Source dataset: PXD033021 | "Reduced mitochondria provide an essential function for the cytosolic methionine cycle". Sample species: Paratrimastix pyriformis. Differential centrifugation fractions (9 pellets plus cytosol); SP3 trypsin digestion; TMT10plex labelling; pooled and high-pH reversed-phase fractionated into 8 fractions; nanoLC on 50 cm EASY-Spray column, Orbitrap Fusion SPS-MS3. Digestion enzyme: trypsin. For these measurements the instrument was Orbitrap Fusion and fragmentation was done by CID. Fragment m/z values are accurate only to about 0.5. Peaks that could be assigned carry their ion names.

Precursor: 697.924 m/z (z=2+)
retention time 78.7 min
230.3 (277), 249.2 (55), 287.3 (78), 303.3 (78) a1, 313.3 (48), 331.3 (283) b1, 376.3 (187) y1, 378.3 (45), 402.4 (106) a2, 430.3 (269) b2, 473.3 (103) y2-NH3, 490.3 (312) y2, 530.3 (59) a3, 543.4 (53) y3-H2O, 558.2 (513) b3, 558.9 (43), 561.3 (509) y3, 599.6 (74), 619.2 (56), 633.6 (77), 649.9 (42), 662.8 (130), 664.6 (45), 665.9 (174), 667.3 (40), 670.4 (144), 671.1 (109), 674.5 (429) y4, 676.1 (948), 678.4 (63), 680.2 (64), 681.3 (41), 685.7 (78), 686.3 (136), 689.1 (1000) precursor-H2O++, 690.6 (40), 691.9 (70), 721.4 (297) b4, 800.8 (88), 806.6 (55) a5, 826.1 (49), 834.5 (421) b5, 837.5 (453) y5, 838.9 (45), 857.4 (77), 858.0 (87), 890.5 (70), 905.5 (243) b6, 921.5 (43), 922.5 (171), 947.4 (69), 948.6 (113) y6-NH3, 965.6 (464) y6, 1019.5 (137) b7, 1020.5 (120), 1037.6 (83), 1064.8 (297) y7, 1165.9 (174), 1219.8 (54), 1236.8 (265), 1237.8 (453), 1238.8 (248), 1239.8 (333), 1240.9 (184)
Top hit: (+229.16)-TVQYLANK(+229.16)
Probability correct: 99%
Modified residues: a TMT 6/10/11-plex tag on the N-terminus and a TMT 6/10/11-plex tag on K8; Molecular formula: C58[13C]8H109N13[15N]2O17; Explained intensity: 54%; Source protein: Carbonic anhydrase (PAPYR_6985, A0ABQ8UFG6); Protein positions: 73-80; Protein's organism: Paratrimastix pyriformis; Neutral mass: 1393.833 Da; Order taken from the database: none